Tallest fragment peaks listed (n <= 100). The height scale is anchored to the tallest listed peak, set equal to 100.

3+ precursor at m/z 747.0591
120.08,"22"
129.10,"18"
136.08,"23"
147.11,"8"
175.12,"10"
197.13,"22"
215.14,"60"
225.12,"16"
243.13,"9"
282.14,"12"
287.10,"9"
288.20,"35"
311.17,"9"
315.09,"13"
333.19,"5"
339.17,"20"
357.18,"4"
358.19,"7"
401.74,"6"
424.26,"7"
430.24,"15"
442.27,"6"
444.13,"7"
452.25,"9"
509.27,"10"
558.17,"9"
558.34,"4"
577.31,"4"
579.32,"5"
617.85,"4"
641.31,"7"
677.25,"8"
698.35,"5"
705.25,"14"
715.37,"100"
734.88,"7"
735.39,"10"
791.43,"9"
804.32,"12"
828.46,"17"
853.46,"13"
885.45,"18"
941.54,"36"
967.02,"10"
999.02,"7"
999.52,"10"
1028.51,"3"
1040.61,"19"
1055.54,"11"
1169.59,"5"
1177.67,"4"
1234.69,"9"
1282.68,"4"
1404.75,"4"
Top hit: ELGGLGMLSM[Oxidation]GHVLIPQSDLR
Match confidence: confident, 99%
Calculated mass: 2238.1501 Da
Share of listed intensity explained: 65%
Organism: Homo sapiens
Residues whose order the peaks leave open: E1-L2, G6-M7, S9-M10, P16-D19
Peaks accounted for:
  175.12 y1
  288.20 y2
  715.37 y6
  358.19 y6 2+
  828.46 y7
  941.54 y8
  1040.61 y9
  1177.67 y10
  1234.69 y11
  617.85 y11 2+
  734.88 y13 2+
  791.43 y14 2+
  885.45 y16 2+
  999.02 y19 2+
  243.13 b2
  357.18 b4
  698.35 y6-NH3
  1404.75 y13-CH4SO
  853.46 y16-CH4SO 2+
  967.02 y19-CH4SO 2+
  225.12 b2-H2O
  282.14 b3-H2O
  339.17 b4-H2O
  452.25 b5-H2O
  509.27 b6-H2O
  215.14 a2
  735.39 y13 2+ isotope
  999.52 y19 2+ isotope

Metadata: The sample derives from Homo sapiens. Experimental condition: strain: MDA-MB-231; material: cell lysate; extract: RNA pull-down with biotinylated antisense probe, on-bead tryptic digest. The protease here was trypsin. Acquisition: HCD on Orbitrap Exploris 480.